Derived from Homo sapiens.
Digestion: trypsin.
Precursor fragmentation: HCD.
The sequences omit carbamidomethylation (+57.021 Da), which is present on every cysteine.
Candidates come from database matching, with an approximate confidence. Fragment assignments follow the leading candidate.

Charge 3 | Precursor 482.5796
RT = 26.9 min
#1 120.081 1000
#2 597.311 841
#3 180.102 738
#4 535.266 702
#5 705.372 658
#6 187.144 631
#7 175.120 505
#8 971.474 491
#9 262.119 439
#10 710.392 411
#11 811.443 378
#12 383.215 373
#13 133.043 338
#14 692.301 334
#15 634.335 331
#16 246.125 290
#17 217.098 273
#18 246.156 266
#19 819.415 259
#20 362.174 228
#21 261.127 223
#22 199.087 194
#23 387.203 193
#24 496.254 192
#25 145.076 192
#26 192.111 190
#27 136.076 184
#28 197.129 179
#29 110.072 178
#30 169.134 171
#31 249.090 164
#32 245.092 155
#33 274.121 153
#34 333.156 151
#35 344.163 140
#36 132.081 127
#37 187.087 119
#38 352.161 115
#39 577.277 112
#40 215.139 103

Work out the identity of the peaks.
175.120 (y1+ +R), 246.156 (y2+ +A), 383.215 (y3+ +H), 192.111 (y3++), 597.311 (y5+ +DV), 710.392 (y6+ +I), 811.443 (y7+ +T), 971.474 (y8+ +C), 261.127 (b2+ +IM[+15.9949]), 362.174 (b3+ +T), 197.129 (b2-CH4SO+), 344.163 (b3-H2O+), 352.161 (int DVH), 110.072 (H immonium), 133.043 (C(cam) immonium)

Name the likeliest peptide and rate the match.
- IM[+15.9949]TICTIDVHAR, 99%

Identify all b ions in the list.
b2 and b3.

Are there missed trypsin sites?
No site was missed.

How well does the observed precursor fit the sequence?
m/z calculated: 482.5795. Resulting error: +0.2 ppm.

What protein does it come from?
Dynein axonemal heavy chain 9 (DNAH9, Q9NYC9), residues 1776 to 1787; it is shared, with other genes numbering 2.